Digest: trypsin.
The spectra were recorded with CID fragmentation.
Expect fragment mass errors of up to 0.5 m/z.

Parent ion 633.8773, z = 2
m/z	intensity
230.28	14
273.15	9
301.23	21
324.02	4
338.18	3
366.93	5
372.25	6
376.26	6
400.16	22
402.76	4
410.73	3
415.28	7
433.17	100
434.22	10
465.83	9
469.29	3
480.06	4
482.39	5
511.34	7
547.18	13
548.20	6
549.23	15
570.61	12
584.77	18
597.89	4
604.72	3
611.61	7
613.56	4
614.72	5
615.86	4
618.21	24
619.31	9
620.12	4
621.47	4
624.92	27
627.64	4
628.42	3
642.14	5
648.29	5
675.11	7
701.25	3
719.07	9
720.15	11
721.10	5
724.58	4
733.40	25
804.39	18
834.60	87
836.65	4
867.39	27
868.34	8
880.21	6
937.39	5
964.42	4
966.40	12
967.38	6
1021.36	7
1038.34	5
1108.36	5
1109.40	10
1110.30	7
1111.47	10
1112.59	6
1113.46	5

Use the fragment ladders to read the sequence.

The precursor ion at m/z 633.8773 carries charge 2+, so its neutral mass is 1265.740 Da.

y series from the C-terminal end, starting value H2O + H+ (19.018):
y1 376.26: +357.24 = K(+229.16)
y2 433.17: +56.91 = G
y? 720.15: +286.98 = tentatively M + R, or T + W, order unknown
y? 867.39: +147.24 = F
y? 966.40: +99.01 = V
Last y ion to MH+: 300.35 = A with the terminal +229.16

b ions, from the N-terminus, starting at a proton (1.007):
b1 301.23: +300.22 = A with the terminal +229.16
b2 400.16: +98.93 = V
b3 547.18: +147.02 = F
b4 648.29: +101.11 = T
b5 719.07: +70.78 = A
b6 834.60: +115.53 = D
Remaining mass between the last b ion and MH+ - H2O: 414.14 = tentatively G + K(+229.16), order unknown

With a calculated mass of 1265.739 Da, (+229.16)-AVFTADGK(+229.16) is the matched peptide.

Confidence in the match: 0.99
Assignments: y1 = 376.26; y2 = 433.17; y5 = 720.15; y6 = 867.39; y7 = 966.40; b1 = 301.23; b2 = 400.16; b3 = 547.18; b4 = 648.29; b5 = 719.07; b6 = 834.60; b5-H2O = 701.25; a1 = 273.15; a2 = 372.25; prec-H2O(2+) = 624.92; y2+i = 434.22; y5+i = 721.10; y6+i = 868.34; y7+i = 967.38